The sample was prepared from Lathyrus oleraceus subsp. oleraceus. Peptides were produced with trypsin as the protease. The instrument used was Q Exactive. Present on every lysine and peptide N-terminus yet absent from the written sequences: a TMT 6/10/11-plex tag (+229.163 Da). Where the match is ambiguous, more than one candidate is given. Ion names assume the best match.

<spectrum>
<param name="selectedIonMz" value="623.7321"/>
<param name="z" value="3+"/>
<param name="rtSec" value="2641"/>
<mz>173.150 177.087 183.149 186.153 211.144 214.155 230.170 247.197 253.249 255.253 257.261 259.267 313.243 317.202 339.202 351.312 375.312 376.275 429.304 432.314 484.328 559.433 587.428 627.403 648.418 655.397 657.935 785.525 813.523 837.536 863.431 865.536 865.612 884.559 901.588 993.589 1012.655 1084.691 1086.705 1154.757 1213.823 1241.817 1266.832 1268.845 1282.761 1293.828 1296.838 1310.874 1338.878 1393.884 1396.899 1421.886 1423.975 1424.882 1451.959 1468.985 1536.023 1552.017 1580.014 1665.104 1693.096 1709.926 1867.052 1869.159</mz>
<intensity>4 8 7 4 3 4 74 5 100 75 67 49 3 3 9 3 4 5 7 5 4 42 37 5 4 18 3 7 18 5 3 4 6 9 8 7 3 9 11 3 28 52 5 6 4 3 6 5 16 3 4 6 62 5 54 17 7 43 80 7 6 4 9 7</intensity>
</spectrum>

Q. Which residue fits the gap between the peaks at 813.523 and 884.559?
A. Measured gap 71.036 versus residue mass 71.037: a match to alanine (A).

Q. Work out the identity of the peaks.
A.
177.087	y2+ +TG
1282.761	y10+
587.428	b1+ +K
813.523	b3+ +PE
884.559	b4+ +A
1241.817	b5+ +K
1338.878	b6+ +P
1451.959	b7+ +I
1580.014	b8+ +Q
1693.096	b9+ +I
559.433	a1+
785.525	a3+
1213.823	a5+
1310.874	a6+
1552.017	a8+
1665.104	a9+
339.202	internal PIQ
655.397	internal PEAK
865.536	internal PEAKPI
230.170	tag ion

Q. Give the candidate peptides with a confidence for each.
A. KPEAKPIQITG
How sure: almost certain

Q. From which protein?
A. SHSP domain-containing protein (KIW84_021203, A0A9D5B3L9, Pisum sativum), residues 147 to 157; it is shared, with other genes numbering 1.

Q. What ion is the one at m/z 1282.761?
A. The ion observed at m/z 1282.761 is y10+. It represents the last 10 residues (PEAKPIQITG), charge 1+.

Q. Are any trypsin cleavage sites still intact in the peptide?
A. Zero.

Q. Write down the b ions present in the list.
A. b1, b3, b4, b5, b6, b7, b8 and b9.